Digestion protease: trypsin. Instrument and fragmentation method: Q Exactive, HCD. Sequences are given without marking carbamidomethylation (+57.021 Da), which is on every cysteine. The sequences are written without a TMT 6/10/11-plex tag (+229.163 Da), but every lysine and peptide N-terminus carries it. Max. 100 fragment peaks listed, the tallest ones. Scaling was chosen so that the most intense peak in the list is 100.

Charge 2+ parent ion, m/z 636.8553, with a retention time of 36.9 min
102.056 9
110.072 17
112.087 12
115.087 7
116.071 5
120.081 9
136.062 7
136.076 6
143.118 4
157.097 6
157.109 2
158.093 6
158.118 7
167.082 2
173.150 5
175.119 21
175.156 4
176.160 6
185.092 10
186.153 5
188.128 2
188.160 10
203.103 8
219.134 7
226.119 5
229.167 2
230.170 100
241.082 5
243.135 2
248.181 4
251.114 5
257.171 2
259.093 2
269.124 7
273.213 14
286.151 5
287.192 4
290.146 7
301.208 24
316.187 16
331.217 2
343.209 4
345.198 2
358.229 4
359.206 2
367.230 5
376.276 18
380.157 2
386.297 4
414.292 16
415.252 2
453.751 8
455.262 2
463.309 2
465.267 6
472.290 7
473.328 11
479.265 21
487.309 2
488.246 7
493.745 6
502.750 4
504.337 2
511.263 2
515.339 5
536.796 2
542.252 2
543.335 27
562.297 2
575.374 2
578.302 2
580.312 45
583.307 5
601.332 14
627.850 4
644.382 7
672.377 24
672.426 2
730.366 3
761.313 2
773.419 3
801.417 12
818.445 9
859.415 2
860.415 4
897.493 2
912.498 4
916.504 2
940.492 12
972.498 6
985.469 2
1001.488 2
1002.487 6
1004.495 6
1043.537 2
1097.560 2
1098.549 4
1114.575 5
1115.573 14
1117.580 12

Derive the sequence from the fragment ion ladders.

At charge 2+, a precursor m/z of 636.8553 gives a neutral mass of 1271.696 Da.

y ladder, read from the C-terminal end, beginning with water plus a proton (19.018):
y2 219.134: +200.116 = a gap, perhaps L/I + S, or T + V
y3 316.187: +97.053 = P
y4 472.290: +156.103 = R
y5 601.332: +129.042 = E
y7 859.415: +258.083 = perhaps E + E
y8 972.498: +113.083 = L/I
Remaining mass between the last y ion and MH+: 300.21 = A with the terminal +229.16

b-ion series, N-terminus onward, starting at 1.007 (a proton):
b1 301.208: +300.201 = A with the terminal +229.16
b2 414.292: +113.084 = L/I
b3 543.335: +129.043 = E
b4 672.377: +129.042 = E
b5 801.417: +129.040 = E

Together the steps give ALEEERP[200.116 Da], with each open stretch written as its mass. I and L are not distinguished.

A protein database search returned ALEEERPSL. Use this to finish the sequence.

200.116 = SL (calculated 200.116)
The peptide's calculated mass is 1271.692 Da.

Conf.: firm, 99%
Matched peaks: y2 (219.134); y3 (316.187); y4 (472.290); y5 (601.332); y7 (859.415); y8 (972.498); b1 (301.208); b2 (414.292); b3 (543.335); b4 (672.377); b5 (801.417); b6^2 (479.265); y4-17 (455.262); b6-17 (940.492); b8-18^2 (562.297); a1 (273.213); a2 (386.297); a3 (515.339); a4 (644.382); p-18^2 (627.850); imm(E) (102.056); imm(R-17) (112.087); whole tag (230.170)